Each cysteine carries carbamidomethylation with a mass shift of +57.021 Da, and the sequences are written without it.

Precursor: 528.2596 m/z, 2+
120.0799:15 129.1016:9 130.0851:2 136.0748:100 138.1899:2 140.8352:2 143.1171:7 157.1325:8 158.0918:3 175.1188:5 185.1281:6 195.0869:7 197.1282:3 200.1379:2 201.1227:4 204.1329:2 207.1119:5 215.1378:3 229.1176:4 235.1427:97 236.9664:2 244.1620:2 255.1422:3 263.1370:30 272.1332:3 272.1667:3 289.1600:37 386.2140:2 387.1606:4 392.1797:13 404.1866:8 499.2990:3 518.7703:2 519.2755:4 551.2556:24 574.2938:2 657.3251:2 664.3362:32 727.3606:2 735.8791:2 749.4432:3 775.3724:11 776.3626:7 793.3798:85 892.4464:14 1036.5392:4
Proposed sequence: YVELFDNR
Conf.: 99%
Alternative assignments: none
Modified residues: none
Calculated mass: 1054.5084 Da
Error: -3.5 ppm
Intensity explained: 83%
Bonds covered: 7 of 7
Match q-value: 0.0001
Order not shown by the fragments: none
Annotated peaks: 175.1188 (y1), 289.1600 (y2), 404.1866 (y3), 551.2556 (y4), 664.3362 (y5), 793.3798 (y6), 892.4464 (y7), 263.1370 (b2), 392.1797 (b3), 158.0918 (y1-NH3), 272.1332 (y2-NH3), 387.1606 (y3-NH3), 775.3724 (y6-H2O), 235.1427 (a2), 201.1227 (int(VE-CO)), 229.1176 (int(VE)), 120.0799 (imm(F)), 136.0748 (imm(Y))

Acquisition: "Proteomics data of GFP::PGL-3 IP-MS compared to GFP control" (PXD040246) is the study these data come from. In terms of species, the sample is from Caenorhabditis elegans. Experimental condition: material: embryos; treatment: heat stress (26 °C); extract: GFP-Trap immunoprecipitation. The sample was digested using trypsin. Acquisition: HCD on Orbitrap Exploris 480.